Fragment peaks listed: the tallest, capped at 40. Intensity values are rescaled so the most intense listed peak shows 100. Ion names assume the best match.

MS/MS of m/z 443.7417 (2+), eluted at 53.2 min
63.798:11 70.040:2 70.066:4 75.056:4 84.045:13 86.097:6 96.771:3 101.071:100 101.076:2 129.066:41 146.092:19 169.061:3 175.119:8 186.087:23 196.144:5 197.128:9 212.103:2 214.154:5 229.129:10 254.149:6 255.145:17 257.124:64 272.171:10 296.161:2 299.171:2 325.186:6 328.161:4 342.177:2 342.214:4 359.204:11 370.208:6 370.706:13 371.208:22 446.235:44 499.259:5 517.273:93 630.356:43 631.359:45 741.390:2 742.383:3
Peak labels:
70.066 → imm(P)
84.045 → imm(Q-NH3)
86.097 → imm(L/I)
101.071 → a2
129.066 → b2
175.119 → y1
186.087 → int. GQ
229.129 → a3
255.145 → y2-NH3
257.124 → b3
272.171 → y2
299.171 → int. GQI
342.177 → y3-NH3
342.214 → a4
359.204 → y3
370.208 → b4
370.706 → y7-H2O^2
446.235 → y4
499.259 → y5-H2O
517.273 → y5
630.356 → y6
741.390 → y7-NH3
Possible identities: {"AGQIASSPR": "99%"}
PTMs: none; Chemical formula: C36H63N13O13; Matched intensity: 77%; Bonds covered: 7 of 8; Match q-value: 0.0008; Precursor neutral mass: 885.469 Da

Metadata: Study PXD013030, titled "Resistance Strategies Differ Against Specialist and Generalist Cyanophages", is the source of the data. The enzyme used for digestion was trypsin. The fragmentation method was HCD, and the measurements were made on Q Exactive.